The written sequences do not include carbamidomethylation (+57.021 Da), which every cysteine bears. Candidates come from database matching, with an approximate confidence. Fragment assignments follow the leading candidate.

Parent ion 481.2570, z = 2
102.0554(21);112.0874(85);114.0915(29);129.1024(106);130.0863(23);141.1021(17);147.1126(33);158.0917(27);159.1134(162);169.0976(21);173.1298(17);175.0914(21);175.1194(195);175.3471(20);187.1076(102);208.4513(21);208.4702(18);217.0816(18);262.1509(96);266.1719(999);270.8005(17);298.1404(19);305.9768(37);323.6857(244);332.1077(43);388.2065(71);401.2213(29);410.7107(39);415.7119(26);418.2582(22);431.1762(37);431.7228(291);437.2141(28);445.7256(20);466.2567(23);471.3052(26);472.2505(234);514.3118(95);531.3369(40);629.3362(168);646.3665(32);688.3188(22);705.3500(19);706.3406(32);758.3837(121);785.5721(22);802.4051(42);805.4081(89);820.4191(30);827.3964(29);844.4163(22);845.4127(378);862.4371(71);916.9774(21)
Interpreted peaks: 266.1719 [y4++], 845.4127 [y7-NH3], 431.7228 [y7++], 323.6857 [y5++], 472.2505 [parent-H2O++], 175.1194 [y1], 629.3362 [y5-NH3], 159.1134 [a2], 758.3837 [y6-NH3], 187.1076 [b2], 262.1509 [y2], 514.3118 [y4-NH3], 112.0874 [imm(R-NH3)], 862.4371 [y7], 388.2065 [y6++], 332.1077 [int. SED], 531.3369 [y4], 431.1762 [b4], 646.3665 [y5], 401.2213 [y3-NH3], 158.0917 [y1-NH3], 102.0554 [imm(E)], 169.0976 [b2-H2O], 298.1404 [b3-H2O], 217.0816 [int. SE]
Top hit: VSEDLRSR
Estimated confidence: 99%
Theoretical neutral mass: 960.4989 Da | Error: +0.6 ppm | Bond coverage: 6 of 7 | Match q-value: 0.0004

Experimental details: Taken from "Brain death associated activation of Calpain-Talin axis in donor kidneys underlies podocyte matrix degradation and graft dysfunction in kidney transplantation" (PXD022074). In terms of species, the sample is from Homo sapiens. Biopsies homogenised in RIPA with inhibitors; pools of five per outcome separated by SDS-PAGE, lanes cut into horizontal slices, in-gel reduction, alkylation and trypsin digestion; nano-UHPLC-MS/MS on Q Exactive HF, label-free. The sample: run type: fraction series; material: kidney cortex biopsy, pooled; fraction: gel slice 10. The peptides result from digestion with trypsin. The instrument was Q Exactive HF.